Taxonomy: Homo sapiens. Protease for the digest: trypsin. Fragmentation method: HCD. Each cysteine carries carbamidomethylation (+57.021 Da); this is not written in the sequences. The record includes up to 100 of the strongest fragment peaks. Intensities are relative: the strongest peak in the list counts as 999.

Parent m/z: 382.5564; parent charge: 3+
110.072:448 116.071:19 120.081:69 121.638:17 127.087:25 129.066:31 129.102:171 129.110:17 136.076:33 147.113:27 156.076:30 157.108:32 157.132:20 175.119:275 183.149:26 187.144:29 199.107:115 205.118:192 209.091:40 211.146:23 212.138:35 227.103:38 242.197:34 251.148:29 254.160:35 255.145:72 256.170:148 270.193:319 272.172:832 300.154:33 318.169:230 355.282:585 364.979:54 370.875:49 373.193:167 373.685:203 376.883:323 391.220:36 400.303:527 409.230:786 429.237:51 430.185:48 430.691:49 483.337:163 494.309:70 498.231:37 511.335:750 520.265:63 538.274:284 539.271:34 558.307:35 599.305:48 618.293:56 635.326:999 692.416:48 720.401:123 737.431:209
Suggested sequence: RLLQPEHPR, 0.99
PTMs: none; Formula: C50H84N18O13; Monoisotopic mass: 1144.6465 Da; Precursor mass error: +0.7 ppm; Share of listed intensity explained: 83%; Bonds covered: 6 of 8; Species: Homo sapiens; Precursor neutral mass: 1144.647 Da; Order not shown by the fragments: R1-L2, L3-Q4
Fragment matches: 110.072 [imm. H] | 127.087 [b(2)-NH3++] | 157.108 [y(1)-H2O+] | 175.119 [y(1)+] | 199.107 [PE-CO internal] | 205.118 [y(3)++] | 209.091 [PE-H2O internal] | 227.103 [PE internal] | 242.197 [a(2)+] | 254.160 [y(2)-H2O+] | 255.145 [y(2)-NH3+] | 256.170 [b(4)++] | 270.193 [b(2)+] | 272.172 [y(2)+] | 318.169 [y(5)++] | 355.282 [a(3)+] | 373.193 [y(6)-H2O++] | 373.685 [y(6)-NH3++] | 376.883 [precursor-NH3+++] | 391.220 [y(3)-H2O+] | 409.230 [y(3)+] | 429.237 [b(7)-NH3++] | 483.337 [a(4)+] | 494.309 [b(4)-NH3+] | 511.335 [b(4)+] | 520.265 [y(4)-H2O+] | 538.274 [y(4)+] | 635.326 [y(5)+] | 720.401 [b(6)-NH3+] | 737.431 [b(6)+]